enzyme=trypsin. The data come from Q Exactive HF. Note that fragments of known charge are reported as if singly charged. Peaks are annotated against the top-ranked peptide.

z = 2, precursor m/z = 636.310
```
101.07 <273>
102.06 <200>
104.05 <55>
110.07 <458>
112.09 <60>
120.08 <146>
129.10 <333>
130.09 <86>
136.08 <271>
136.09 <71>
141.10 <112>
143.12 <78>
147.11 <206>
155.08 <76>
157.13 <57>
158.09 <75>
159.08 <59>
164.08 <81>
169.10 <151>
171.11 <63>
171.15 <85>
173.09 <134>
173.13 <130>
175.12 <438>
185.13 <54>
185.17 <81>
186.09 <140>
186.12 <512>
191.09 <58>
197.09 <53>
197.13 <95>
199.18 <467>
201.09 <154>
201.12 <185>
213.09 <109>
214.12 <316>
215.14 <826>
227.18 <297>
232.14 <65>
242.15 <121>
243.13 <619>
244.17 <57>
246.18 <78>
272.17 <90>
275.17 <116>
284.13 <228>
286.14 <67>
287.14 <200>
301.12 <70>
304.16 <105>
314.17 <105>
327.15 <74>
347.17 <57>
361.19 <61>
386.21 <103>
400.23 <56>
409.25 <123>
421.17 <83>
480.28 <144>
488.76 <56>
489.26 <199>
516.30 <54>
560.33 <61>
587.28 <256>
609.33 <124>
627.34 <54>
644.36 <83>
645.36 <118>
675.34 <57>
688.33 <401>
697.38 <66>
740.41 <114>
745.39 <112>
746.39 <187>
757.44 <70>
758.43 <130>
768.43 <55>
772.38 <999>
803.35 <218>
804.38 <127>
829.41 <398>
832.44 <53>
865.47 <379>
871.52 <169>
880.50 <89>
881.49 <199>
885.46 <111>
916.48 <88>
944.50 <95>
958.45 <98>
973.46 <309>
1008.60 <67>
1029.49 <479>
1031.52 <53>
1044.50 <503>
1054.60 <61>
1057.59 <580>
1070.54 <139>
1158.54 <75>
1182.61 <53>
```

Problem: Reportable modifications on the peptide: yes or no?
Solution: No, nothing to report.

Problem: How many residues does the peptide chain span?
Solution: 11 residues in total.

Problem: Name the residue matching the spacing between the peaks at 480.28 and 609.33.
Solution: The residue mass of glutamate (E) is 129.04, which matches the gap of 129.05.

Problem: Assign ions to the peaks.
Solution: [(102.06, "immonium E"), (129.10, "y(1)-H2O"), (130.09, "y(1)-NH3"), (136.08, "immonium Y"), (147.11, "y(1)"), (215.14, "a(2)"), (243.13, "b(2)"), (246.18, "y(2)"), (314.17, "b(3)"), (409.25, "y(3)"), (421.17, "internal AEGY"), (480.28, "y(4)"), (609.33, "y(5)"), (829.41, "y(7)"), (958.45, "y(8)"), (1029.49, "y(9)"), (1158.54, "y(10)")]

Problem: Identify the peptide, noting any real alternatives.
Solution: {"LEAEGYEAYVK": "near certain, 99%"}

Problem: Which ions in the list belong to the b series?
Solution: b2 and b3.

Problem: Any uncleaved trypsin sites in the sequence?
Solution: The peptide contains none.